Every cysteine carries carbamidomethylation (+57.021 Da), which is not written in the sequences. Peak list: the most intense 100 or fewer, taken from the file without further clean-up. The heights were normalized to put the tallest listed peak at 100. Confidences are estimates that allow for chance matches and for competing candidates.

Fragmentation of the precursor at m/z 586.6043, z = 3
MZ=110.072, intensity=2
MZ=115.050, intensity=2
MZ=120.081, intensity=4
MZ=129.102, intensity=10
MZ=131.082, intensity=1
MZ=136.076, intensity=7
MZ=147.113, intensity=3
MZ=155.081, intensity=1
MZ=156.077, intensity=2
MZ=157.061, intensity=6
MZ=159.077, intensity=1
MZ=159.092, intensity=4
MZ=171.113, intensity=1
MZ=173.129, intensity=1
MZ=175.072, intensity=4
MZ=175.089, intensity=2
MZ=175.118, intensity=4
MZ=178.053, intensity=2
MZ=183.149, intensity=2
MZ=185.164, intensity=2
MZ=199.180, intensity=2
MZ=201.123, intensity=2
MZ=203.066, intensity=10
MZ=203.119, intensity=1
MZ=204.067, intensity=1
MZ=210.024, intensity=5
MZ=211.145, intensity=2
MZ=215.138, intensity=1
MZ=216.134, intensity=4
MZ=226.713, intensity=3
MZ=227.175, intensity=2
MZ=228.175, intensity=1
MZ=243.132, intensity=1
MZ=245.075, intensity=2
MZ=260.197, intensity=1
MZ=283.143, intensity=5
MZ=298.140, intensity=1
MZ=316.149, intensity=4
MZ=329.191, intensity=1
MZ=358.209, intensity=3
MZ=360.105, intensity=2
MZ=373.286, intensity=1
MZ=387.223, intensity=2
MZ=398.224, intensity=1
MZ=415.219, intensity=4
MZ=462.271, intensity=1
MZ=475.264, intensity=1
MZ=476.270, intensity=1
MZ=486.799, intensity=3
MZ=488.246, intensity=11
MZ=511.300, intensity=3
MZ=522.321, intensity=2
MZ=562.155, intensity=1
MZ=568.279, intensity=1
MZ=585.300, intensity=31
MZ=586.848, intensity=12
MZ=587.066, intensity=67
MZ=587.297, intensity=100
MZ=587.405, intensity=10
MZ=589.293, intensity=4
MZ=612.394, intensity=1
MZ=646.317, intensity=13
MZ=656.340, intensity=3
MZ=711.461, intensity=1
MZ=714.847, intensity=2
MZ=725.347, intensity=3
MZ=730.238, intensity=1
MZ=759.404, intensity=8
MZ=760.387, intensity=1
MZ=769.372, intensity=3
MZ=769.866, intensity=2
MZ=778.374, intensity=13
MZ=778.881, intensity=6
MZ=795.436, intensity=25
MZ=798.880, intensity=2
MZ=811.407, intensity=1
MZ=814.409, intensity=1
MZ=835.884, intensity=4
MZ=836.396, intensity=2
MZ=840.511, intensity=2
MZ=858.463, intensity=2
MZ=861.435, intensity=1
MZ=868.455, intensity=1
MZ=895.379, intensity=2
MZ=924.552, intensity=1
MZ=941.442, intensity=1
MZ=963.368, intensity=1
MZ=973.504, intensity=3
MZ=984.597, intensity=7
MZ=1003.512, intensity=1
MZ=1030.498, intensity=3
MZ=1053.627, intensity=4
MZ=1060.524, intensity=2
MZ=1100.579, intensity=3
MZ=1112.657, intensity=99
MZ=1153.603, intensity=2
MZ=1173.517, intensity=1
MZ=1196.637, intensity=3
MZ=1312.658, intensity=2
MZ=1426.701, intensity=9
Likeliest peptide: SDEDDWSKPLPPSER (prob. 0.99)
Mods: none | Elemental formula: C75H112N20O29 | Calculated mass: 1756.7904 Da | Precursor mass error: +0.4 ppm | Share of listed intensity explained: 18% | Bond coverage: 10 of 14 | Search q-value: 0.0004 | Neutral mass: 1756.791 Da | Residues whose order the peaks leave open: W6-S7, P9-L10, P12-E14
Peak identities: 159.092 [immonium W], 175.072 [a_2+], 175.118 [y_1+], 203.066 [b_2+], 204.067 [b_2+ isotope], 360.105 [internal-DED], 398.224 [y_7++], 462.271 [y_8++], 488.246 [y_4+], 562.155 [b_5+], 568.279 [y_5-NH3+], 656.340 [y_11++], 730.238 [b_6-H2O+], 769.372 [y_13-H2O++], 778.374 [y_13++], 778.881 [y_13++ isotope], 795.436 [y_7+], 835.884 [y_14++], 963.368 [b_8+], 1173.517 [b_10+], 1196.637 [y_10+], 1426.701 [y_12+]

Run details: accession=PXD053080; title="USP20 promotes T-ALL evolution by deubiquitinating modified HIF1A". Derived from Homo sapiens. The protease used was trypsin. Data acquired on Orbitrap Exploris 480. Fragment peaks have been charge-reduced to 1+ wherever their charge could be determined.